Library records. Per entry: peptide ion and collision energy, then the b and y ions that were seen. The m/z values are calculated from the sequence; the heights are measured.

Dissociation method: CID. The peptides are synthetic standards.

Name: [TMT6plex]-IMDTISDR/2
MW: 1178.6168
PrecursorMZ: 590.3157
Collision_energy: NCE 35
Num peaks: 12
175.119 290 y1
290.146 30 y2
343.254 400 b1
377.178 50 y3
474.295 440 b2
490.262 60 y4
690.369 240 b4
706.337 100 y6
803.453 300 b5
837.377 340 y7
890.485 120 b6
1005.512 999 b7

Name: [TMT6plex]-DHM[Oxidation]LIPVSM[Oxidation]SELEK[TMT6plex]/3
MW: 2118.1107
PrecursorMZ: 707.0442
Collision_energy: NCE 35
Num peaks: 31
241.632 20 b2++
315.149 150 b3++
345.197 30 b1
371.691 230 b4++
376.276 160 y1
428.233 230 b5++
476.760 40 b6++
482.256 70 b2
491.260 10 y6++
505.318 280 y2
526.294 50 b7++
534.776 50 y7++
569.810 40 b8++
618.402 270 y3
629.291 40 b3
632.836 999 y9++
643.328 70 b9++
686.844 210 b10++
689.378 80 y10++
742.376 130 b4
747.445 90 y4
751.365 170 b11++
807.907 300 b12++
819.438 10 y12++
834.477 130 y5
855.460 649 b5
872.428 250 b13++
981.512 40 y6
1051.581 70 b7
1068.544 80 y7
1264.666 180 y9

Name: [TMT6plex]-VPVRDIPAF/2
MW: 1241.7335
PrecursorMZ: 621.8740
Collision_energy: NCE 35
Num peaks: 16
237.123 10 y2
329.239 330 b1
334.176 130 y3
341.234 50 b4++
398.748 839 b5++
447.260 120 y4
455.290 150 b6++
457.758 60 y8++
503.816 80 b7++
525.360 180 b3
539.335 320 b8++
718.388 10 y6
796.488 170 b5
909.572 100 b6
914.509 999 y8
1077.662 20 b8

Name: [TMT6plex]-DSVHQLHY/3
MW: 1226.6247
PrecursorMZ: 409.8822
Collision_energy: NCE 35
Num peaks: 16
182.081 350 y1
319.140 100 y2
334.682 400 b4++
345.197 190 b1
349.174 999 y5++
398.709 380 y6++
432.229 230 b2
442.225 170 y7++
455.253 290 b6++
523.783 669 b7++
531.298 480 b3
560.283 170 y4
668.357 70 b4
697.342 90 y5
796.415 30 b5
909.499 150 b6

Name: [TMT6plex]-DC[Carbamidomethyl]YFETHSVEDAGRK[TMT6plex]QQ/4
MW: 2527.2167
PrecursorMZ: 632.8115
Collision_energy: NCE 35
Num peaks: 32
345.197 40 b1
394.751 20 y4++
423.261 10 y5++
458.780 879 y6++
495.265 160 y11+++
505.228 60 b2
516.293 100 y7++
528.948 210 y12+++
571.962 40 y13+++
580.815 180 y8++
591.758 150 b7++
620.985 110 y14+++
668.291 160 b3
673.865 999 y10++
675.339 150 y15+++
684.808 30 b9++
728.683 60 y16+++
742.394 330 y11++
749.330 110 b10++
752.037 40 b15+++
788.494 50 y4
792.918 150 y12++
794.723 110 b16+++
806.843 619 b11++
815.360 120 b4
842.362 10 b12++
857.440 70 y13++
870.872 30 b13++
916.553 30 y6
930.974 30 y14++
944.402 240 b5
1045.450 170 b6

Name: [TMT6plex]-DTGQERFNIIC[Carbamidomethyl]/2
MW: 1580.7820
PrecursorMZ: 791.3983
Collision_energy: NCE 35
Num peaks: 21
292.133 20 y2
345.197 190 b1
446.245 30 b2
458.738 60 b6++
503.266 30 b3
532.272 20 b7++
589.294 400 b8++
631.325 529 b4
645.836 569 b9++
702.378 999 b10++
760.367 190 b5
822.429 140 y6
916.469 20 b6
951.472 30 y7
1063.537 10 b7
1079.530 10 y8
1136.552 70 y9
1177.580 40 b8
1237.599 270 y10
1290.664 60 b9
1403.748 40 b10

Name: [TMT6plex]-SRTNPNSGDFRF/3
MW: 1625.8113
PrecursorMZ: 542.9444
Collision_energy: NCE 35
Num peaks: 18
287.679 30 b3++
322.187 100 y2
344.701 20 b4++
393.227 10 b5++
421.693 20 y7++
450.248 40 b6++
469.256 609 y3
470.220 150 y8++
473.303 20 b2
493.764 370 b7++
522.275 180 b8++
527.241 40 y9++
579.789 999 b9++
641.304 20 y5
653.323 40 b10++
688.394 10 b4
728.336 30 y6
939.432 10 y8

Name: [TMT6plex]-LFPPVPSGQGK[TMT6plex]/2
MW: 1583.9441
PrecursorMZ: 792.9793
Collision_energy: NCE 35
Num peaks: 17
343.254 509 b1
376.276 54 y1
401.735 73 y6++
433.297 73 y2
490.323 999 b2
499.795 18 y8++
548.322 854 y9++
587.375 36 b3
618.377 54 y4
621.856 91 y10++
705.409 36 y5
783.497 182 b5
802.462 527 y6
901.530 36 y7
998.583 127 y8
1095.636 872 y9
1242.704 109 y10

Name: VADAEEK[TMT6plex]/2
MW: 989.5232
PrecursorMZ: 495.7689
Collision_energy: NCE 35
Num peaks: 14
171.113 80 b2
286.140 230 b3
353.203 20 y4++
357.177 220 b4
376.276 689 y1
410.716 240 y5++
446.235 120 y6++
486.219 639 b5
505.318 999 y2
615.262 270 b6
634.361 689 y3
705.398 230 y4
820.425 350 y5
891.462 20 y6

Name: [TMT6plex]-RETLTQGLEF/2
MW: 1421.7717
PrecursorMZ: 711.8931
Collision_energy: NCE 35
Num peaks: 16
386.271 30 b1
415.750 10 b5++
479.780 90 b6++
508.290 340 b7++
515.314 30 b2
564.832 380 b8++
593.293 20 y5
616.362 20 b3
629.354 999 b9++
694.341 40 y6
729.446 30 b4
830.493 40 b5
958.552 60 b6
1015.573 80 b7
1128.657 90 b8
1257.700 20 b9

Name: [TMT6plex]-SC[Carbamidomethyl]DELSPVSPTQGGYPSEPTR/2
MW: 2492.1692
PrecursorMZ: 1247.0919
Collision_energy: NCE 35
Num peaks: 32
373.219 30 y3
477.233 50 b2
502.262 20 y4
589.294 20 y5
592.260 490 b3
686.347 230 y6
721.302 300 b4
834.386 360 b5
849.410 50 y7
886.944 20 y17++
906.432 50 y8
921.419 659 b6
963.453 190 y9
1018.471 20 b7
1088.994 30 y20++
1091.512 60 y10
1117.540 509 b8
1192.559 30 y11
1204.572 290 b9
1289.612 490 y12
1376.644 500 y13
1402.672 40 b11
1475.713 30 y14
1530.731 70 b12
1572.765 999 y15
1587.752 30 b13
1644.774 40 b14
1659.797 370 y16
1772.881 130 y17
1807.837 240 b15
1901.924 360 y18
1904.890 20 b16

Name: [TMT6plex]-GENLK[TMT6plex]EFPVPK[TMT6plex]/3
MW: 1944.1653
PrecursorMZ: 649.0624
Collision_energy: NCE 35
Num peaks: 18
376.276 60 y1
416.234 60 b2
473.328 999 y2
500.813 230 b5++
530.277 40 b3
565.335 669 b6++
572.397 50 y3
638.869 559 b7++
669.450 410 y4
687.395 200 b8++
708.455 50 y8++
736.929 380 b9++
765.476 110 y9++
816.518 170 y5
945.561 40 y6
1129.662 20 b6
1276.730 30 b7
1472.851 50 b9